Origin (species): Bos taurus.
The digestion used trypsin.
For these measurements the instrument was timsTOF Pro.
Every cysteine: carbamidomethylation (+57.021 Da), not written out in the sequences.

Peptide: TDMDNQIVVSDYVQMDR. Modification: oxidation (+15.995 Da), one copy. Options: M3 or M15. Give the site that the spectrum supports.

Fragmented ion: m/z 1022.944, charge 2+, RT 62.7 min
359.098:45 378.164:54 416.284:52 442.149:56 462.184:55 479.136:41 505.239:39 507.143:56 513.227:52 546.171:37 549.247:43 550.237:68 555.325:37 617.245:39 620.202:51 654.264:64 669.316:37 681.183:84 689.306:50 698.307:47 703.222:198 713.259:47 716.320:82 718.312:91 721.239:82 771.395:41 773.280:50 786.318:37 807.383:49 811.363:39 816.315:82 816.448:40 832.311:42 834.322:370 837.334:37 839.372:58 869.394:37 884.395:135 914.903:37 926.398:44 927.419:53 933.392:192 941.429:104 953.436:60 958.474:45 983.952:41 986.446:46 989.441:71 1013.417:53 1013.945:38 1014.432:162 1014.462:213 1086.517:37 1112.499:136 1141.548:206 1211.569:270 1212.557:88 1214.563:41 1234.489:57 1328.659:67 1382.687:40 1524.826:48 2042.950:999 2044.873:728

Checked against b7 at 834.322, b8 at 933.392 and y10 at 1211.569: M3 fits, no fit for M15. The modification is placed on M3, which gives TDM[Oxidation]DNQIVVSDYVQMDR.

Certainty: secure
Ions assigned:
  2044.87 precursor
  834.32 b7
  1211.57 y10
  1014.46 b9-H2O
  703.22 b6-H2O
  933.39 b8
  1014.43 precursor-NH3++
  1112.50 y9
  816.32 b7-H2O
  721.24 b6
  378.16 int DYV
  1013.42 y8
  926.40 y7
  549.25 y4
  479.14 b4
  811.36 y6
  1013.95 precursor-H2O++
  869.39 b8-CH4SO
  914.90 y15++